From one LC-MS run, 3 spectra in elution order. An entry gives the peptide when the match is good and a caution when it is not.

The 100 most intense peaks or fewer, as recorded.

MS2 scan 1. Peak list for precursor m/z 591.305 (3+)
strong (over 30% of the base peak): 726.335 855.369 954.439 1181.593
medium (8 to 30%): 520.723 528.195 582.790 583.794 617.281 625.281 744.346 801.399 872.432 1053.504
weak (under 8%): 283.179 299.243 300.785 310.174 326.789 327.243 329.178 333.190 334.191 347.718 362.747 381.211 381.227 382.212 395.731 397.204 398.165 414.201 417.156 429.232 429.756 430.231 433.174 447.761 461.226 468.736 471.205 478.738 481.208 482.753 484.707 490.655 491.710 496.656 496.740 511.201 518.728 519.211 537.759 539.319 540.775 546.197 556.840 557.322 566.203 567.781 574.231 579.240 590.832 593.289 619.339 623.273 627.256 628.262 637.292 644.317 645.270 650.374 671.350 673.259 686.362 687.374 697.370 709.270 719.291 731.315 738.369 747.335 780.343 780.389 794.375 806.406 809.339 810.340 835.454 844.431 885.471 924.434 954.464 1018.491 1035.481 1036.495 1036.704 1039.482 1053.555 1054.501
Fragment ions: none
What it could be: none found

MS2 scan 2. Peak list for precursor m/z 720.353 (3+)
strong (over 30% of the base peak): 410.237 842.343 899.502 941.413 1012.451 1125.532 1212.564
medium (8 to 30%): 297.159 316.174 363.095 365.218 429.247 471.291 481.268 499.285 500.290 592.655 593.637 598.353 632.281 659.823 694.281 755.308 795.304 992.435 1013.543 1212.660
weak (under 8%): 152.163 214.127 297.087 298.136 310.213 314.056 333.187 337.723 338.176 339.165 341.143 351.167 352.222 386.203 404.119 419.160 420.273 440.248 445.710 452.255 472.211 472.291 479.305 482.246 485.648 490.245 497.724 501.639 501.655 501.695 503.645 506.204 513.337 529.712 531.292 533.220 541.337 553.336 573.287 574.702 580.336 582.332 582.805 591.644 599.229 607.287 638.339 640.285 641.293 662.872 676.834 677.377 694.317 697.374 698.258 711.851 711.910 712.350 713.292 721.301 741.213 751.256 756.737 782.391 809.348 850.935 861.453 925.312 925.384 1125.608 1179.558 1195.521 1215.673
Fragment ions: none
What it could be: no reliable match

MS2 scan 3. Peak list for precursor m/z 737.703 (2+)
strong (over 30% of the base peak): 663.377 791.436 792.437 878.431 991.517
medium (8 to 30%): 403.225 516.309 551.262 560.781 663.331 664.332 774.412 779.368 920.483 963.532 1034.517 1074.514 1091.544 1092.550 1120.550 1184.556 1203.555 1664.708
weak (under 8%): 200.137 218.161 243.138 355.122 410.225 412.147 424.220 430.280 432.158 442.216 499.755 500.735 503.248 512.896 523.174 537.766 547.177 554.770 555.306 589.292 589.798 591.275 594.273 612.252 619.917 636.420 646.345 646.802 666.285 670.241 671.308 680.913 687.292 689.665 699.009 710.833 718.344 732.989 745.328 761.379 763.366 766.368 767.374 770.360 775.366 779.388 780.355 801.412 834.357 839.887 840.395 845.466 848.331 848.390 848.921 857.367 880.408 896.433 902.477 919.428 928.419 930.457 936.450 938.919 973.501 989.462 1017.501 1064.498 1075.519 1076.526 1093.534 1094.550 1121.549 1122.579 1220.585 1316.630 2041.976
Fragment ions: none
What it could be: none found

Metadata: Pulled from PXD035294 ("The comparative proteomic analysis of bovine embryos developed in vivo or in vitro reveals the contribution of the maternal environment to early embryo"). The sample was taken from Bos taurus. Cleavage enzyme: trypsin. The measurements were made on timsTOF.